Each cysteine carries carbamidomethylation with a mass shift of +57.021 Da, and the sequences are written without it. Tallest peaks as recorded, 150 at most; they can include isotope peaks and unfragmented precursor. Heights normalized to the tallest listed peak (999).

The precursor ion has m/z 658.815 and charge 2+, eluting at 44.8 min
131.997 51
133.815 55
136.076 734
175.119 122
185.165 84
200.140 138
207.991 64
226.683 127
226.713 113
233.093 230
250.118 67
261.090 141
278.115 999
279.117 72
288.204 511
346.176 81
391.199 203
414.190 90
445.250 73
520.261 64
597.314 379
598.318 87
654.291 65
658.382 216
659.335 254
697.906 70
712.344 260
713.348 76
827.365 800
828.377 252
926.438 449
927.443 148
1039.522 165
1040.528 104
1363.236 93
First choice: YNLVDDGHDLR, probability 0.99
PTMs: none; Organism: Homo sapiens; Measured neutral mass: 1315.615 Da
Fragment ions: 278.115 b2, 827.365 y7, 136.076 immonium Y, 288.204 y2, 926.438 y8, 597.314 y5, 712.344 y6, 391.199 b3, 1039.522 y9, 927.443 y8 M+1, 261.090 b2-NH3, 175.119 y1, 1040.528 y9 M+1, 414.190 y7(2+), 598.318 y5 M+1, 713.348 y6 M+1, 279.117 b2 M+1, 250.118 a2, 520.261 y9(2+)

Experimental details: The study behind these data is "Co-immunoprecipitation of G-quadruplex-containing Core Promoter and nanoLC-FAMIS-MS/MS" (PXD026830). Biological source: Homo sapiens. Proteins were cut into peptides with trypsin. Mass spectrometer: Orbitrap Exploris 480. Fragmentation method: HCD.